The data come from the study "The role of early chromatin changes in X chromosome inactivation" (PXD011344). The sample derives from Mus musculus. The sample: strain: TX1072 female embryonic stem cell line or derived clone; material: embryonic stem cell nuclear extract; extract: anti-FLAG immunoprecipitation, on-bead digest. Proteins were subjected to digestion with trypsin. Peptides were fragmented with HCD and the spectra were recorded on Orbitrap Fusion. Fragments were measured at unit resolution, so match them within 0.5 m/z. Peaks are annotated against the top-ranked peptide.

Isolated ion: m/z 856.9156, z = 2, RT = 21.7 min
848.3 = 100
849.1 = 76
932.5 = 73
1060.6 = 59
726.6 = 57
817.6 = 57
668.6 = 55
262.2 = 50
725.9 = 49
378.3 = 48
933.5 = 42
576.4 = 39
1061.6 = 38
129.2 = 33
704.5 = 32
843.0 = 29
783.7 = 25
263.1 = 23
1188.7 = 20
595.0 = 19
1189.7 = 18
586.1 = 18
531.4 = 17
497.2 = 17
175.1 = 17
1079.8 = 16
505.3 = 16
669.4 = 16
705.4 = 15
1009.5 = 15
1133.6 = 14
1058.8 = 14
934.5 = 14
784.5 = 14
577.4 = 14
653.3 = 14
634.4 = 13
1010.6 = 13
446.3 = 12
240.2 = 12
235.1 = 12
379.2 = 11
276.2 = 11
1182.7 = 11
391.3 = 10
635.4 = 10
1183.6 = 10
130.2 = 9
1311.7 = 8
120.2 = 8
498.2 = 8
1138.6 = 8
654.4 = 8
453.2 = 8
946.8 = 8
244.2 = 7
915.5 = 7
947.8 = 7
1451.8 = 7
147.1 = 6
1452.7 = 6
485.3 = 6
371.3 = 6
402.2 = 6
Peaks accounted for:
175.1  y1
235.1  a2
244.2  y2-H2O
262.2  y2
263.1  b2
378.3  b3
379.2  b3 isotope
391.3  y3
497.2  a4
505.3  y4
576.4  y5
577.4  y5 isotope
595.0  y10 2+
653.3  b5
668.6  y11 2+
704.5  y6
705.4  y6 isotope
725.9  y12 2+
783.7  y13 2+
817.6  y7
848.3  precursor-H2O 2+
915.5  y8-NH3
932.5  y8
933.5  y8 isotope
1009.5  b8
1060.6  y9
1061.6  y9 isotope
1188.7  y10
1189.7  y10 isotope
1451.8  b12
1452.7  b12 isotope
Best candidate: FDDFQKDLKANESR
ID confidence: 99%
Modified residues: none; Chemical formula: C74H113N21O26; Mass error: +0.0 ppm; Explained intensity: 64%; Bonds covered: 13 of 13; Precursor neutral mass: 1711.817 Da